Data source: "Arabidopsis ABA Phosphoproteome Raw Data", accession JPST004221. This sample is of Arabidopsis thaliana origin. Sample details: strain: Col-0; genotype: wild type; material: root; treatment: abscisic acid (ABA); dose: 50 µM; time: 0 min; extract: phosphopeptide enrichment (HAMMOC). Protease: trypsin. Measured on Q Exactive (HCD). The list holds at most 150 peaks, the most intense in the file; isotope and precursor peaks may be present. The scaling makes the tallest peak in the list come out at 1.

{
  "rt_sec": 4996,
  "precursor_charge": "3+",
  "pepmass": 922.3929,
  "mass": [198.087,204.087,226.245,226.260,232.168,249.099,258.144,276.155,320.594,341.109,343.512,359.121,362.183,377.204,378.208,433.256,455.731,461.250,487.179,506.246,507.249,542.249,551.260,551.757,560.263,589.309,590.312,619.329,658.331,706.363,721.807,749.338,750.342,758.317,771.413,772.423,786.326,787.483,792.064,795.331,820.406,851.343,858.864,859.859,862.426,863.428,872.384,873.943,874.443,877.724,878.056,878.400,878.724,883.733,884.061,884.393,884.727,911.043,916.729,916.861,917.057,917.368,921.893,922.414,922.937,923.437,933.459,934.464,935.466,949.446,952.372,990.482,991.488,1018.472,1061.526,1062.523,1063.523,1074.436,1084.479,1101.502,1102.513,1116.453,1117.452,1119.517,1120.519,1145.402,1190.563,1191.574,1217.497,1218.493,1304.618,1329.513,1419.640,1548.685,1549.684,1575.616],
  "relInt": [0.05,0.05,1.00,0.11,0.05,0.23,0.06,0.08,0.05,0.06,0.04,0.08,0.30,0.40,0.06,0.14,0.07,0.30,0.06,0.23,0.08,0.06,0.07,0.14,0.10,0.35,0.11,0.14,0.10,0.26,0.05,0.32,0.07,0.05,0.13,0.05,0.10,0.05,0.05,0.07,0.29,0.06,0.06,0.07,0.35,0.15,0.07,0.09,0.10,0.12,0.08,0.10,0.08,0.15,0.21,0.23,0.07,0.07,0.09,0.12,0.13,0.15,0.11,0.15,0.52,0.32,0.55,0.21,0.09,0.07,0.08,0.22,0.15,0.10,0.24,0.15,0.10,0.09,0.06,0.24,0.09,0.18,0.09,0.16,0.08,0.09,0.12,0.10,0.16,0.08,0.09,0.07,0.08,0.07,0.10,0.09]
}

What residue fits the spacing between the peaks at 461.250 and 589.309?
The separation is 128.059, consistent with glutamine (Q) at residue mass 128.059.

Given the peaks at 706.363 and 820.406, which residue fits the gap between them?
Measured gap 114.043 versus residue mass 114.043: a match to asparagine (N).

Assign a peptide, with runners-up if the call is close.
(pyro)-QHLVQC(cam)LAGAENDETS(ph)ENSLETEK
ID confidence: 98%

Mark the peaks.
- y2, 276.155
- y3, 377.204
- y4, 506.246
- y5, 619.329
- y6, 706.363
- y7, 820.406
- y8, 949.446
- y9, 1116.453
- y10, 1217.497
- y13, 1575.616
- y16^2+, 916.861
- y17^2+, 952.372
- b2, 249.099
- b3, 362.183
- b4, 461.250
- b5, 589.309
- b6, 749.338
- b7, 862.426
- b8, 933.459
- b9, 990.482
- b10, 1061.526
- b11, 1190.563
- b12, 1304.618
- b13, 1419.640
- b14, 1548.685
- y2-H2O, 258.144
- y9-H3PO4, 1018.472
- y10-H3PO4, 1119.517
- y10-H3PO4^2+, 560.263
- y11-NH3, 1329.513
- a4, 433.256
- parent-NH3^3+, 916.729
- internal END-H2O, 341.109
- internal END, 359.121
- y3 isotope, 378.208
- y4 isotope, 507.249
- b5 isotope, 590.312
- b6 isotope, 750.342
- b7 isotope, 863.428
- parent-NH3^3+ isotope, 917.057
- y16^2+ isotope, 917.368
- b8 isotope, 934.464
- b8 2nd isotope, 935.466
- b9 isotope, 991.488
- b10 isotope, 1062.523
- b10 2nd isotope, 1063.523
- y9 isotope, 1117.452
- y10-H3PO4 isotope, 1120.519
- b11 isotope, 1191.574
- y10 isotope, 1218.493
- b14 isotope, 1549.684

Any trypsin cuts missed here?
None present.

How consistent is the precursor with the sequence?
Compared with the calculated m/z (922.3918), the error amounts to +1.2 ppm.

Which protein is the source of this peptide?
(thale cress) hypothetical protein (AT9943_LOCUS15017, A0A7G2EVP2), residues 85 to 108 (shared; other genes: 4).